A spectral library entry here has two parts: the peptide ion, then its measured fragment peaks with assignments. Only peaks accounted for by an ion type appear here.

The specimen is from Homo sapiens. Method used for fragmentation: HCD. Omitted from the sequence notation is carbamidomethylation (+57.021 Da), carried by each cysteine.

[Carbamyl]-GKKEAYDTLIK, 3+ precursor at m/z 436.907
129.103;412 y1-H2O
130.087;169 y1-NH3
136.077;1000 Imm-Y
147.114;276 y1
187.145;101 y3 2+
215.141;116 internal TL
217.083;47 internal DT
242.188;64 y2-H2O
260.199;284 y2
279.099;48 internal YD
312.158;186 internal DTL-H2O
329.186;72 internal KEA
330.167;107 internal DTL
373.284;125 y3
468.248;94 y8-NH3 2+
474.332;266 y4
492.251;35 internal KEAY
571.347;131 y5-H2O
589.359;413 y5
720.363;49 b6
752.428;53 y6
835.389;44 b7
934.494;36 y8-H2O
952.503;39 y8
How sure: 0.90